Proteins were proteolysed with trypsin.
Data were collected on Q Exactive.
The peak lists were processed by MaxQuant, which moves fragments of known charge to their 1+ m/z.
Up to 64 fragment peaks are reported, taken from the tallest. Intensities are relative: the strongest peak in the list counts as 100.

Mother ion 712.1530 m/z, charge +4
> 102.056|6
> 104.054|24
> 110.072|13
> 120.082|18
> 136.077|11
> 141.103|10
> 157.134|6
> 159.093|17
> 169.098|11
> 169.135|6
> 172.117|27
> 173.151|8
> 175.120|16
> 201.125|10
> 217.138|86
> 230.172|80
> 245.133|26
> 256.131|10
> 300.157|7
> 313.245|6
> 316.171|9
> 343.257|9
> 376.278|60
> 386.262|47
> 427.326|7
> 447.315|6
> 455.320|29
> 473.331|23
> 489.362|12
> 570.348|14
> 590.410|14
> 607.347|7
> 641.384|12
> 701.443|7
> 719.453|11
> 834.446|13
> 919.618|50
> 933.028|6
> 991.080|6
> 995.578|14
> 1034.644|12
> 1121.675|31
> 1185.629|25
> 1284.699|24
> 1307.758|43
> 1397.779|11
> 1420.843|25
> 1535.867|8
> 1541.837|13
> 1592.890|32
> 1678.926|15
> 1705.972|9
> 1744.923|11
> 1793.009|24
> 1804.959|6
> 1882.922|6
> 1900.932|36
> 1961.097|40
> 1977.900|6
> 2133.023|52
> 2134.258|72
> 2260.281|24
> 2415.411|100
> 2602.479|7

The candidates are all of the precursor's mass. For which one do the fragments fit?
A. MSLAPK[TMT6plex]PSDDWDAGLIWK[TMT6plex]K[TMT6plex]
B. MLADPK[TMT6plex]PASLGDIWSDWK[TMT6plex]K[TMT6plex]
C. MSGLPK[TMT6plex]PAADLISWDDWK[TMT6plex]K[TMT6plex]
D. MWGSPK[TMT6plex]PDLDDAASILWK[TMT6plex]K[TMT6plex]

Candidate B: MLADPK[TMT6plex]PASLGDIWSDWK[TMT6plex]K[TMT6plex]. Matched fragment ions of the b and y series: 2 for A, 14 for B, 4 for C and 2 for D.

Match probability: 0.99
Ions assigned: 376.278 = y1, 919.618 = y3, 1034.644 = y4, 1121.675 = y5, 1307.758 = y6, 1420.843 = y7, 1535.867 = y8, 1592.890 = y9, 1705.972 = y10, 1793.009 = y11, 1961.097 = y13, 2415.411 = y15, 245.133 = b2, 316.171 = b3, 217.138 = a2, 141.103 = internal PA-CO, 169.098 = internal PA, 201.125 = internal SL, 256.131 = internal PAS, 300.157 = internal LAD, 427.326 = internal PK[TMT6plex]-CO, 455.320 = internal PK[TMT6plex], 570.348 = internal DPK[TMT6plex], 641.384 = internal ADPK[TMT6plex], 104.054 = imm M, 159.093 = imm W, 230.172 = cleaved tag